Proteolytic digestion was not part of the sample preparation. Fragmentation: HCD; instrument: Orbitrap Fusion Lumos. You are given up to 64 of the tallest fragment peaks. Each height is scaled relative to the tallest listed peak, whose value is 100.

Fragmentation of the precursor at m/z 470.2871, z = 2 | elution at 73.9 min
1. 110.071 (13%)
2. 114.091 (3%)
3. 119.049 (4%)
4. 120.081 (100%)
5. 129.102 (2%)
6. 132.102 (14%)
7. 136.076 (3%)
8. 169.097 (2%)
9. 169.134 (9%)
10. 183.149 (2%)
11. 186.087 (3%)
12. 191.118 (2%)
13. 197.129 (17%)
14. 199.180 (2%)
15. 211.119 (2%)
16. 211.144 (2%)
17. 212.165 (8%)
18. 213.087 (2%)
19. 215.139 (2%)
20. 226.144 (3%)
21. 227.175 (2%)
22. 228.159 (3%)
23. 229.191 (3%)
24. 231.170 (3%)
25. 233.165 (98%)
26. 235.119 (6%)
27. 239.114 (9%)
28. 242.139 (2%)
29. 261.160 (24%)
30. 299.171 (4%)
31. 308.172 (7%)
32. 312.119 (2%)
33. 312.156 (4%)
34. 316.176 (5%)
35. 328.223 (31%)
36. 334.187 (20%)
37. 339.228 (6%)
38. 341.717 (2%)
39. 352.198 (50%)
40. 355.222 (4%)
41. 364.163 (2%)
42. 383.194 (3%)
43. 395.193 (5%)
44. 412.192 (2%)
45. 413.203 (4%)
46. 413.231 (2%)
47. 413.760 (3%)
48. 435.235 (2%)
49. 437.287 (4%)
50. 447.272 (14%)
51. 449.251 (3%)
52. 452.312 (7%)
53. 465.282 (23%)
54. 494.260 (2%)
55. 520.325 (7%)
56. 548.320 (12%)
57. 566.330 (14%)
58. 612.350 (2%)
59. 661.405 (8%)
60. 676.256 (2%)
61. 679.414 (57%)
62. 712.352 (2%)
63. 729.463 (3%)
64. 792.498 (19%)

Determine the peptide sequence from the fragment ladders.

For the precursor at m/z 470.2871 in charge state 2+, the neutral mass is 938.560 Da.

y series, C-terminal residue first, counted from water plus a proton (19.018):
y1 132.102: +113.084 = L/I
y2 231.170: +99.068 = V
y3 328.223: +97.053 = P
y4 465.282: +137.059 = H
y5 566.330: +101.048 = T
y6 679.414: +113.084 = L/I
y7 792.498: +113.084 = L/I
From the last y ion to the whole peptide (MH+): 147.07 = F

b ladder as read from the N-terminus, with a proton (1.007) as the base:
b2 261.160: +260.153 = possibly F + L/I
b? 612.350: +351.190 = an open gap
Interval from the last b ion to the full peptide (MH+ less H2O): 309.21 = an open gap

The spectrum matches FLLTHPVL, whose calculated mass is 938.559 Da. Caveat: nothing in these steps tells L from I.

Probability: 0.99
Ions assigned: 120.081 = immonium F, 233.165 = a2, 679.414 = y6, 352.198 = internal-LTH, 328.223 = y3, 261.160 = b2, 465.282 = y4, 334.187 = internal-HPV, 792.498 = y7, 197.129 = internal-PV, 132.102 = y1, 447.272 = y4-H2O, 566.330 = y5, 110.071 = immonium H, 548.320 = y5-H2O, 239.114 = internal-TH, 169.134 = internal-PV-CO, 661.405 = y6-H2O, 235.119 = internal-HP, 231.170 = y2, 449.251 = internal-LTHP, 114.091 = y1-H2O, 199.180 = internal-LL-CO, 211.119 = internal-TH-CO, 612.350 = b5, 435.235 = internal-THPV, 227.175 = internal-LL, 215.139 = internal-LT